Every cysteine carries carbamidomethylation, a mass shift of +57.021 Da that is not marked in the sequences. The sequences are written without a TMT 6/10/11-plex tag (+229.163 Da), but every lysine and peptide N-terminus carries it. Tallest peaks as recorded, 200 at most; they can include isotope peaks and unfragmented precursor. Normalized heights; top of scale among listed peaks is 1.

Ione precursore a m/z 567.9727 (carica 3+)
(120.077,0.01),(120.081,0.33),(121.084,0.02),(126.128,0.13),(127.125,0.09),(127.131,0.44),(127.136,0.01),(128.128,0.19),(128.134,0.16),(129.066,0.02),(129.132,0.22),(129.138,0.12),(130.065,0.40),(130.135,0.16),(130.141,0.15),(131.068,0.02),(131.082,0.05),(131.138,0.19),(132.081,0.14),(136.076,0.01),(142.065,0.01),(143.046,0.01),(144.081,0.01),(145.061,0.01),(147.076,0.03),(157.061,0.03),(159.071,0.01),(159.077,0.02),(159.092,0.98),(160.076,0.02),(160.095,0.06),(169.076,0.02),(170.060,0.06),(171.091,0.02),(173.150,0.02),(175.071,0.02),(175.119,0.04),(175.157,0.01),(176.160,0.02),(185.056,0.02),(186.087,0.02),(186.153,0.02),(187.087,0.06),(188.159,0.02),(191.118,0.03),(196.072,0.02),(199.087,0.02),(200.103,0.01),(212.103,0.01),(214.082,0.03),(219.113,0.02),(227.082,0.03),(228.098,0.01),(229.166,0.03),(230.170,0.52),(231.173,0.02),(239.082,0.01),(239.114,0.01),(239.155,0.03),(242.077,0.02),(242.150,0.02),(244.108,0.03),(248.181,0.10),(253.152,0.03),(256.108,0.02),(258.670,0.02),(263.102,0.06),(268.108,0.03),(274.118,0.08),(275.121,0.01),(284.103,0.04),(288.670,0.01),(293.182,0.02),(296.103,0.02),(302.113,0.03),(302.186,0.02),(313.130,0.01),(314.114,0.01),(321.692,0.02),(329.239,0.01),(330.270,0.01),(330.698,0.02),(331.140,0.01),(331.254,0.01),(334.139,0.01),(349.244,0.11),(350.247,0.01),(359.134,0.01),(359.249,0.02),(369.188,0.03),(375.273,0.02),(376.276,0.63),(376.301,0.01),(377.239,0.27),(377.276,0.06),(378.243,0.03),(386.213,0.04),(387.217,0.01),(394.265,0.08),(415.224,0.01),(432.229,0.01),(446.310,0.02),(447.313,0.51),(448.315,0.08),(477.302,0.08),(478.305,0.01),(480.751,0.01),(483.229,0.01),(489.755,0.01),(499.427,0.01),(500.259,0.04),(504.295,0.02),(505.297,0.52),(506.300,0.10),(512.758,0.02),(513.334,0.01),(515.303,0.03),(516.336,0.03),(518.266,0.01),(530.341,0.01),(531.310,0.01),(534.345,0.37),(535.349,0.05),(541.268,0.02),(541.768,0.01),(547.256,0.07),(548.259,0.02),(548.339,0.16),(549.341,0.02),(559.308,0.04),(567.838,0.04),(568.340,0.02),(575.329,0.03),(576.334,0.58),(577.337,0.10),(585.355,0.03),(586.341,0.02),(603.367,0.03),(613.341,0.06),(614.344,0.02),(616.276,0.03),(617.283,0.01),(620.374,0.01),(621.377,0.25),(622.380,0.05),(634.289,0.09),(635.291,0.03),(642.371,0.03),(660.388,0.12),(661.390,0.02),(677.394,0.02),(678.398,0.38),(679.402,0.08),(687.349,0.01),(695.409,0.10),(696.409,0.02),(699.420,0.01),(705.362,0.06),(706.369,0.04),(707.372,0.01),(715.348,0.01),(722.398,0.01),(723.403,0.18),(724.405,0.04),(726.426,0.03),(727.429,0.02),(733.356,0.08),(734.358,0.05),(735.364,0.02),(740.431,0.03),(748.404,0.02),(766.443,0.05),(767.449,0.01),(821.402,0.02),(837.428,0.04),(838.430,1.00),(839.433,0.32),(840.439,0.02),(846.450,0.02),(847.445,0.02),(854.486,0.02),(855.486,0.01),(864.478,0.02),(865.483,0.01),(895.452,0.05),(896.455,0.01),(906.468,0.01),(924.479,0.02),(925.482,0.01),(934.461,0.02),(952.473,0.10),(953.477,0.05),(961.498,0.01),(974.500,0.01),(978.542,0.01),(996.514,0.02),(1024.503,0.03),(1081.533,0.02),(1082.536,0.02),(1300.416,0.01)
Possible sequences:
- FQAFDWGSSAK 99%
Mods: only the fixed ones
Molecular formula: C74[13C]8H118N16[15N]2O21
Calculated mass: 1700.8928 Da
Mass error: +2.0 ppm
Share of listed intensity explained: 77%
Bonds covered: 10 of 10
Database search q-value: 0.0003
Protein: Lysosomal acid lipase/cholesteryl ester hydrolase (LIPA, P38571)
Order not fixed by the main ion series: none
Identified fragments: 838.430 -> b5, 159.092 -> Imm-W, 376.276 -> y1, 576.334 -> b3, 505.297 -> b2, 230.170 -> tag ion, 447.313 -> y2, 127.131 -> reporter, 678.398 -> y5, 534.345 -> y3, 120.081 -> Imm-F, 839.433 -> b5 isotope, 377.239 -> b1, 621.377 -> y4, 129.132 -> reporter, 131.138 -> reporter, 128.128 -> reporter, 723.403 -> b4, 130.135 -> reporter, 128.134 -> reporter, 548.339 -> a3, 130.141 -> reporter, 126.128 -> reporter, 129.138 -> reporter, 660.388 -> y5-H2O, 349.244 -> a1, 577.337 -> b3 isotope, 506.300 -> b2 isotope, 695.409 -> a4, 127.125 -> reporter, 477.302 -> a2, 274.118 -> internal-DW-CO, 679.402 -> y5 isotope, 448.315 -> y2 isotope, 263.102 -> internal-FD, 377.276 -> y1 isotope, 160.095 -> Imm-W isotope, 535.349 -> y3 isotope, 131.082 -> internal-SA-CO, 622.380 -> y4 isotope, 724.405 -> b4 isotope, 559.308 -> b3-NH3, 302.113 -> internal-DW, 244.108 -> internal-WG, 378.243 -> b1 isotope, 516.336 -> y3-H2O, 157.061 -> internal-SS-H2O, 603.367 -> y4-H2O, 1024.503 -> b6, 147.076 -> internal-SS-CO, 191.118 -> internal-AF-CO, 330.698 -> y5-H2O 2+, 159.077 -> internal-SA, 996.514 -> a6, 231.173 -> tag ion isotope, 661.390 -> y5-H2O isotope, 840.439 -> b5 2nd isotope, 1081.533 -> b7, 696.409 -> a4 isotope, 864.478 -> y6, 549.341 -> a3 isotope, 821.402 -> b5-NH3, 359.249 -> y1-NH3, 175.071 -> internal-SS, 258.670 -> y3-H2O 2+, 1082.536 -> b7 isotope, 219.113 -> internal-AF, 302.186 -> y4-H2O 2+, 121.084 -> Imm-F isotope, 865.483 -> y6 isotope, 145.061 -> internal-GS, 359.134 -> internal-DWG, 478.305 -> a2 isotope, 961.498 -> y7-H2O, 334.139 -> internal-AFD, 200.103 -> internal-QA, 313.130 -> internal-WGS-H2O, 331.140 -> internal-WGS, 127.136 -> reporter, 350.247 -> a1 isotope, 275.121 -> internal-DW-CO isotope

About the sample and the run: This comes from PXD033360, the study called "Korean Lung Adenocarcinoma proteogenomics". Derived from Homo sapiens. Recorded for this sample: material: lung tissue; clinical group: never-smoker lung adenocarcinoma without EGFR or ALK alteration; extract: tryptic peptides, high-pH reversed-phase fraction, global proteome; fraction: 20. The protease here was trypsin. For these measurements the instrument was Q Exactive and fragmentation was done by HCD.